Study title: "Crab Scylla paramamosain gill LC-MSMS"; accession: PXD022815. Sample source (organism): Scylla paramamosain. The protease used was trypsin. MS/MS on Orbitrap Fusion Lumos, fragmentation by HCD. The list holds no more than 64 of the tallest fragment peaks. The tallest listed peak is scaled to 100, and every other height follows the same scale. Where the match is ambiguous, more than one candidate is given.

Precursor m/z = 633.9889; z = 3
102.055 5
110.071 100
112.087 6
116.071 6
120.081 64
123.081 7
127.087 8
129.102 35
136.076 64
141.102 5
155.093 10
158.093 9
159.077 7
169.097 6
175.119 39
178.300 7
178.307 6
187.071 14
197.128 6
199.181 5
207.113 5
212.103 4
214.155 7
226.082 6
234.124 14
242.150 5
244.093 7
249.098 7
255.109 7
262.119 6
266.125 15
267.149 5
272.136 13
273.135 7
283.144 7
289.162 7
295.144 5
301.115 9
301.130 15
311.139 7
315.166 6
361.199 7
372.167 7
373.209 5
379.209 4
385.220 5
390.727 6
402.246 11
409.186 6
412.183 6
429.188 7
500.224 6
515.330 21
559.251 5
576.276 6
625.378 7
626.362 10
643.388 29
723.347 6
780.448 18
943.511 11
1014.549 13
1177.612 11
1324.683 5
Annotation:
H immonium: 110.071
Y immonium: 136.076
F immonium: 120.081
y1: 175.119
y5: 643.388
y4: 515.330
y6: 780.448
int. HQ: 266.125
int. YH: 301.130
int. NF-CO: 234.124
int. GE: 187.071
y2-NH3: 272.136
y8: 1014.549
y9: 1177.612
y3: 402.246
y7: 943.511
y5-NH3: 626.362
int. GEN: 301.115
y1-NH3: 158.093
int. QL-CO: 214.155
int. EN: 244.093
int. YHQ: 429.188
int. GE-CO: 159.077
y2: 289.162
int. AYH: 372.167
int. YH-CO: 273.135
int. FY-CO: 283.144
int. FY: 311.139
int. NF: 262.119
R-NH3 immonium: 112.087
b5: 576.276
b6: 723.347
int. AYHQ: 500.224
int. EN-H2O: 226.082
int. NFF: 409.186
y6++: 390.727
b2-NH3: 169.097
b4-NH3: 412.183
b3: 315.166
int. QL: 242.150
b5-NH3: 559.251
E immonium: 102.055
y10: 1324.683
y3-NH3: 385.220
int. FF-CO: 267.149
int. FF: 295.144
int. HQL: 379.209
Possible sequences:
1) KGENFFYAYHQLLNR (confidence 0.99)
Elemental formula: C89H126N24O23
Share of listed intensity explained: 83%
Cleavages seen: 11 of 14
Neutral mass: 1898.945 Da